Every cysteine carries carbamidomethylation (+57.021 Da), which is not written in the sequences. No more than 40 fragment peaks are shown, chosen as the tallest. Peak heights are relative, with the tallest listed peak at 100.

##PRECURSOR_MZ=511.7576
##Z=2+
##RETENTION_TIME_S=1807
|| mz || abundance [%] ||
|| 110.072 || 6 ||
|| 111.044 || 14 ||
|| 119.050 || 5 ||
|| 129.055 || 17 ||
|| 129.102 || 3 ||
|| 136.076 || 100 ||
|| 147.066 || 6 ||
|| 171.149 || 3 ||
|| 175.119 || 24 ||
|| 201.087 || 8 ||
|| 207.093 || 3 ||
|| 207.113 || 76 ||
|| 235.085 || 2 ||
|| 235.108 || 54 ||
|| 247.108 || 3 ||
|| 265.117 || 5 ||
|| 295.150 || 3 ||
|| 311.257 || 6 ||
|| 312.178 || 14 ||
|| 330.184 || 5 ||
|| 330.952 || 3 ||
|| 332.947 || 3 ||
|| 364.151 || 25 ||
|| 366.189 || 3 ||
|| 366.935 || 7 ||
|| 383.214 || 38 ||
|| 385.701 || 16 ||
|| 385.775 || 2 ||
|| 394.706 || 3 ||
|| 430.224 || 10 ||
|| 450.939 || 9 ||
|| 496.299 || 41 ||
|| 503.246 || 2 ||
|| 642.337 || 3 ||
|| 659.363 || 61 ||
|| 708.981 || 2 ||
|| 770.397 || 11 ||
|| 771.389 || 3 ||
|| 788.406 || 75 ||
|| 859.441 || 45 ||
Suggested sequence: YAEYLAHR, 99%
Elemental formula: C47H67N13O13
Calculated monoisotopic mass: 1021.4981 Da
Precursor error: +2.5 ppm
Share of listed intensity explained: 87%
Protein match: Nuclear protein AMMECR1 (AMMECR1, Q9Y4X0)
Location: 306-313
Species: Homo sapiens
Order not shown by the fragments: none
Labelled peaks:
110.072,immonium H
136.076,immonium Y
175.119,y1
201.087,internal AE
207.113,a2
235.108,b2
295.150,y2-NH3
312.178,y2
330.184,y5²⁺
364.151,b3
366.189,y3-NH3
383.214,y3
385.701,y6-H2O²⁺
394.706,y6²⁺
430.224,y7²⁺
496.299,y4
503.246,prec-NH3²⁺
642.337,y5-NH3
659.363,y5
770.397,y6-H2O
788.406,y6
859.441,y7

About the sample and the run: The origin of the sample is Homo sapiens. The fragments were produced by HCD.